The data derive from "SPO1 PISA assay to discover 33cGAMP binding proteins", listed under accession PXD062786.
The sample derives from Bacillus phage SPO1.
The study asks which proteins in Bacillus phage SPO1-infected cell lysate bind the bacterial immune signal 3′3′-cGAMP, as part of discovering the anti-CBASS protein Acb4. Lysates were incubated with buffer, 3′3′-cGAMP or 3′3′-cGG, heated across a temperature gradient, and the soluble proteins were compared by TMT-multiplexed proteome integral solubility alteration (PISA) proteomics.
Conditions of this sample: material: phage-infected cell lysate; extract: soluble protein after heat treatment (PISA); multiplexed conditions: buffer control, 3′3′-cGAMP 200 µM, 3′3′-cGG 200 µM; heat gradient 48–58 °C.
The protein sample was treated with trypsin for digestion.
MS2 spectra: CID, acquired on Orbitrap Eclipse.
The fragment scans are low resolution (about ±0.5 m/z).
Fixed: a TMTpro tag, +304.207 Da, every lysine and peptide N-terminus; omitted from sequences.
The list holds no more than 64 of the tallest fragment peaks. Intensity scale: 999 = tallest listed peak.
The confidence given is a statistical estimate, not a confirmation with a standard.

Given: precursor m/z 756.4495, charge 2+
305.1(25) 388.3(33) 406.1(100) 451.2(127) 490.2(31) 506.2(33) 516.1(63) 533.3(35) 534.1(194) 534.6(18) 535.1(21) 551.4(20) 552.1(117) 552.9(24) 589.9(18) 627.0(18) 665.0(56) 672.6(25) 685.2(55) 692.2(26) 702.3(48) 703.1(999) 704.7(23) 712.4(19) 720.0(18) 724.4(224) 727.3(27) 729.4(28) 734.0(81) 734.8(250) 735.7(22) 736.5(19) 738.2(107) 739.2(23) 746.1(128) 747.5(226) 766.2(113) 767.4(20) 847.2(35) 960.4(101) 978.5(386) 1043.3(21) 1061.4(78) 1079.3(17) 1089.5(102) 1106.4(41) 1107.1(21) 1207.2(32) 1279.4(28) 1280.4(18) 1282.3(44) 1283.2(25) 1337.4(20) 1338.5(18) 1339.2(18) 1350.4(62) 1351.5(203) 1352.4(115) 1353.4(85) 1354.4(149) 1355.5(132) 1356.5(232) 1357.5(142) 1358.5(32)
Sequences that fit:
1. TQPDTLTK	confident
Error: -0.5 ppm; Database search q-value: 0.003; Specificity: one end was not made by the enzyme; Order not shown by the fragments: P3-D4
Peak annotations: 451.2 [y(1) +K]; 552.1 [y(2) +T]; 766.2 [y(4) +TL]; 978.5 [y(6) +PD]; 1106.4 [y(7) +Q]; 406.1 [b(1) +T]; 534.1 [b(2) +Q]; 746.1 [b(4) +PD]; 847.2 [b(5) +T]; 960.4 [b(6) +L]; 1061.4 [b(7) +T]; 1089.5 [y(7)-NH3]; 516.1 [b(2)-H2O]; 729.4 [b(4)-NH3]; 1043.3 [b(7)-H2O]; 506.2 [a(2)]; 747.5 [precursor-H2O(2+)]; 552.9 [y(2) iso1]